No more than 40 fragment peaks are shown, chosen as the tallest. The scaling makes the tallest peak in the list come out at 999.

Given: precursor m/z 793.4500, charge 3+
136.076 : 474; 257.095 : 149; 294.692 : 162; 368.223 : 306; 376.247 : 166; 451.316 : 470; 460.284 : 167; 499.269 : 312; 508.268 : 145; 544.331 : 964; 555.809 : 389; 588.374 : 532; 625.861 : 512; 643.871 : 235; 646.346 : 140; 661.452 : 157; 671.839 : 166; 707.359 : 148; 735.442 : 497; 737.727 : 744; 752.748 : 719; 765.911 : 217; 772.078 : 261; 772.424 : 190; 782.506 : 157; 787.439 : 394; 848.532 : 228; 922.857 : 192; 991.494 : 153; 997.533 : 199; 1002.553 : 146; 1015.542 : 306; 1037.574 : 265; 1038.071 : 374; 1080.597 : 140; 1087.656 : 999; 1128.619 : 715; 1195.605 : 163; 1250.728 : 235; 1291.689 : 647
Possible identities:
#1 [+304.2054]-ALFDYTIYPAALFHK[+304.2054] (very high, 99%)
PTMs: an iTRAQ 8-plex tag on the N-terminus and an iTRAQ 8-plex tag on K15 | Elemental formula: C102[13C]14H172N24[15N]2O27 | Error: -0.6 ppm | Intensity explained: 59% | Order taken from the database: L2-T6, P9-A10
Fragment matches: 136.076 [imm(Y)]; 294.692 [y2^2+]; 368.223 [y3^2+]; 376.247 [b1]; 451.316 [y1]; 460.284 [y5^2+]; 544.331 [y7^2+]; 588.374 [y2]; 625.861 [y8^2+]; 735.442 [y3]; 787.439 [parent-H2O^3+]; 848.532 [y4]; 997.533 [b6-H2O]; 1015.542 [b6]; 1087.656 [y7]; 1128.619 [b7]; 1250.728 [y8]; 1291.689 [b8]

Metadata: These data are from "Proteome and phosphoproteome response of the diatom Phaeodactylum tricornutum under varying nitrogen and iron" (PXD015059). Sampled organism(s): Phaeodactylum tricornutum. Recorded for this sample: material: cells. Protease used: trypsin. Data acquired on LTQ Orbitrap Velos.